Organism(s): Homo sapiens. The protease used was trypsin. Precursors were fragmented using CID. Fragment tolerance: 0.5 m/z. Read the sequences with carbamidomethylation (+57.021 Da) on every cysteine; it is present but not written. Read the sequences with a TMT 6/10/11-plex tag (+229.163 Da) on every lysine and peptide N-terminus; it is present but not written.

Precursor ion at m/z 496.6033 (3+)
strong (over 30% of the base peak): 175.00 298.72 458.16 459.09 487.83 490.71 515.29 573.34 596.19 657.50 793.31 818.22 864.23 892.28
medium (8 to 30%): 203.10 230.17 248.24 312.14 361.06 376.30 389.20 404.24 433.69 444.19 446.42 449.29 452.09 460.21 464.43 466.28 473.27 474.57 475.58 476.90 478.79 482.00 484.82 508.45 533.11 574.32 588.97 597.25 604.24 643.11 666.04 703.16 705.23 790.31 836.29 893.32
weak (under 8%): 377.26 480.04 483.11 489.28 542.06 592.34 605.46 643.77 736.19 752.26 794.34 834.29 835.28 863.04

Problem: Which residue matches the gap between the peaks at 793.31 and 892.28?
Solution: The step is 98.97; valine (V) has residue mass 99.07 and matches it.

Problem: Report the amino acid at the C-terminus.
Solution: Arginine, symbol R.

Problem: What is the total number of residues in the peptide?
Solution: 10 residues in total.

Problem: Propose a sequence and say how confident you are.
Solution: LTEYGVHFHR, 99%

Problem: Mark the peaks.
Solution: 175.00 y_1; 230.17 y_3++; 298.72 y_4++; 312.14 y_2; 444.19 b_2; 458.16 y_7++; 459.09 y_3; 460.21 y_3 isotope; 490.71 p-H2O+++; 515.29 b_7++; 573.34 y_9++; 588.97 b_8++; 596.19 y_4; 597.25 y_4 isotope; 657.50 b_9++; 736.19 b_4; 752.26 y_6; 793.31 b_5; 794.34 b_5 isotope; 892.28 b_6; 893.32 b_6 isotope

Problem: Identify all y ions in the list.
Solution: y1, y2, y3, y4, y6, y7 and y9.

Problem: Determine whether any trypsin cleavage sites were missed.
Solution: Zero.